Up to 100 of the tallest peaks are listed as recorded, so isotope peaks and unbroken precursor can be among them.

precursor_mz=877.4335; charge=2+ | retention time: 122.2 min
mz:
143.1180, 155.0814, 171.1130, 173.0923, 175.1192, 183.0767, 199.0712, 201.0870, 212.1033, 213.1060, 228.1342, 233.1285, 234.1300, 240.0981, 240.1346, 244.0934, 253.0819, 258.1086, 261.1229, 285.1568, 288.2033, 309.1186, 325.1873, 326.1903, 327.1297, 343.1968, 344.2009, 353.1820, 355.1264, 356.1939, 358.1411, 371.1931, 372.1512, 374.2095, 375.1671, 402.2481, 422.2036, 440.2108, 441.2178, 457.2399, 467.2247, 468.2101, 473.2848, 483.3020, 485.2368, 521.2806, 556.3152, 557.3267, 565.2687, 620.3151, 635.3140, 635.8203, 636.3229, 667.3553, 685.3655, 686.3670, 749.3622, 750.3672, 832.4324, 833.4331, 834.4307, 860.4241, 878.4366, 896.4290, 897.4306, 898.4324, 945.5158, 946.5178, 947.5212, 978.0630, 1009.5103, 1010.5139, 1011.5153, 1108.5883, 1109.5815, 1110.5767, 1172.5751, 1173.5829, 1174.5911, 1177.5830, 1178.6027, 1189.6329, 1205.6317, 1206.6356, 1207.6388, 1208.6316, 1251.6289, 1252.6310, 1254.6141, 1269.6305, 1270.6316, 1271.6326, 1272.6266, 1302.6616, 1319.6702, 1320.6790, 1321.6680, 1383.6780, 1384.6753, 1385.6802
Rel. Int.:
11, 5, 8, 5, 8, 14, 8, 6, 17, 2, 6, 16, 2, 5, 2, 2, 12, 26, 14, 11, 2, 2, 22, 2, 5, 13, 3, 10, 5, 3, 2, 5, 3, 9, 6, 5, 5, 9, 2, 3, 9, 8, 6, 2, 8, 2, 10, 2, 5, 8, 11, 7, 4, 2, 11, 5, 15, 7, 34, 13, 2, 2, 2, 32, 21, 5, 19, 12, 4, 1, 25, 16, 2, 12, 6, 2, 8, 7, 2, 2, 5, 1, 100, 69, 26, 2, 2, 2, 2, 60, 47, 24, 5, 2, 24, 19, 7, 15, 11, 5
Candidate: EAGLNPYLFEM(+15.99)ANIR
Confidence: 99%
Mods: oxidation on M11; Calculated mass: 1752.8505 Da; Precursor error: +1.1 ppm; Bonds covered: 13 of 14; Observed mass: 1752.852 Da; Order not fixed by the main ion series: E1-A2
Annotated peaks: 1205.6317 (y10-CH4SO); 1206.6356 (y10-CH4SO iso1); 1269.6305 (y10); 1270.6316 (y10 iso1); 832.4324 (y7-CH4SO); 896.4290 (y7); 258.1086 (b3); 1207.6388 (y10-CH4SO iso2); 1009.5103 (y8); 1319.6702 (y11-CH4SO); 1271.6326 (y10 iso2); 325.1873 (LNP internal); 897.4306 (y7 iso1); 945.5158 (y8-CH4SO); 1320.6790 (y11-CH4SO iso1); 212.1033 (NP internal); 1010.5139 (y8 iso1); 233.1285 (PY-CO internal); 749.3622 (y6); 1383.6780 (y11); 183.0767 (b2-H2O); 261.1229 (PY internal); 833.4331 (y7-CH4SO iso1); 343.1968 (a4); 946.5178 (y8-CH4SO iso1); 143.1180 (GL-CO internal); 635.3140 (y10^2); 1384.6753 (y11 iso1); 285.1568 (GLN internal); 685.3655 (y6-CH4SO); 353.1820 (b4-H2O); 440.2108 (y7-NH3^2); 374.2095 (PYL internal); 467.2247 (b5-H2O); 1172.5751 (y9); 620.3151 (y5); 485.2368 (b5); 171.1130 (GL internal); 175.1192 (y1); 468.2101 (b5-NH3); 750.3672 (y6 iso1); 635.8203 (y10^2 iso1); 1173.5829 (y9 iso1); 473.2848 (y4); 375.1671 (NPY internal); 228.1342 (LN internal); 201.0870 (b2); 898.4324 (y7 iso2); 1385.6802 (y11 iso2); 1272.6266 (y10 iso3); 371.1931 (b4); 402.2481 (y3); 240.0981 (b3-H2O); 686.3670 (y6-CH4SO iso1); 565.2687 (b6-NH3); 173.0923 (a2); 947.5212 (y8-CH4SO iso2); 636.3229 (y10^2 iso2); 457.2399 (a5); 344.2009 (a4 iso1); 356.1939 (AGLN internal); 1174.5911 (y9 iso2); 213.1060 (NP internal iso1); 1011.5153 (y8 iso2); 1208.6316 (y10-CH4SO iso3); 234.1300 (PY-CO internal iso1); 834.4307 (y7-CH4SO iso2); 288.2033 (y2); 1252.6310 (y10-H2O iso1); 326.1903 (LNP internal iso1); 1251.6289 (y10-H2O)

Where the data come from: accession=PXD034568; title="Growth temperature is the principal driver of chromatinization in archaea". Sample details: organism: Methanomassiliicoccus luminyensis; strain: DSM 25720; material: cells; extract: whole cell extract; time: 10 days growth. Digest: trypsin. Acquisition details: instrument Q Exactive, fragmentation HCD.